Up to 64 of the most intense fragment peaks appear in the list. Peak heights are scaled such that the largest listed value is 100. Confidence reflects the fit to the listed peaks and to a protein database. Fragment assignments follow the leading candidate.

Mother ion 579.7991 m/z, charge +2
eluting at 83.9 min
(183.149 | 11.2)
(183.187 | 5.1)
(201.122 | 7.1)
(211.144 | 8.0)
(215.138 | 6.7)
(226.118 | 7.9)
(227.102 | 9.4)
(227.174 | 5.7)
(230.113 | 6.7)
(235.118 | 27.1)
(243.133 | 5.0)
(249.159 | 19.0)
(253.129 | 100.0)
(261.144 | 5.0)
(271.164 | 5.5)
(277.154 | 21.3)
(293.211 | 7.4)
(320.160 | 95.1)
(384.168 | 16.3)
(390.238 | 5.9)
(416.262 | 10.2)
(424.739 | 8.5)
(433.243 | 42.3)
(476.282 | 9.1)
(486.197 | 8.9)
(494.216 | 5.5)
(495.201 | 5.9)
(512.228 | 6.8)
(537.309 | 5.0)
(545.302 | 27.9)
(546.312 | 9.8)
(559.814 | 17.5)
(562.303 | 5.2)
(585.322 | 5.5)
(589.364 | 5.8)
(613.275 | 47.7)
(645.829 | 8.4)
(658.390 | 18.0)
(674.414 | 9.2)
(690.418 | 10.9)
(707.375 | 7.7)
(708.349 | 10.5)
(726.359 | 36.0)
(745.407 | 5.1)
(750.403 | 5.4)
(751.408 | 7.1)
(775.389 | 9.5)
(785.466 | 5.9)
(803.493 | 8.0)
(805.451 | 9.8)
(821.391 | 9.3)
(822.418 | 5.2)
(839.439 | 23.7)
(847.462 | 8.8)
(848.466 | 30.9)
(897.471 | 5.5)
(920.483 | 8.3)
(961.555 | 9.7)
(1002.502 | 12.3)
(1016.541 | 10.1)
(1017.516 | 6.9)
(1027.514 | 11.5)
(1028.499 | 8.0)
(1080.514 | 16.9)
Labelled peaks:
internal LT: 215.138
internal LL: 227.174
internal TQ: 230.113
y2-H2O: 235.118
internal YL-CO: 249.159
y2: 253.129
internal YL: 277.154
b2: 320.160
y3: 384.168
internal YLL: 390.238
b3: 433.243
y4-H2O: 494.216
y4-NH3: 495.201
y4: 512.228
y5: 613.275
y6-H2O: 708.349
y6: 726.359
y7-NH3: 822.418
y7: 839.439
y8: 1002.502
Proposed peptides:
* [Carbamyl]-LYLLTQMPH (prob. 0.99)
Formula: C53H83N13O14S | Share of listed intensity explained: 55% | Cleavages seen: 7 of 8 | Protein: TRPM8 channel-associated factor 1 (TCAF1, Q9Y4C2) | Organism: Homo sapiens | Neutral mass: 1157.584 Da | Stretches of unproven order: P8-H9

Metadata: The sample was sourced from Homo sapiens. Sample details: strain: BT-474; material: cultured breast cancer cells; extract: full proteome, hydrophilic strong anion exchange fractionation; fraction: 14. Fragmented using HCD.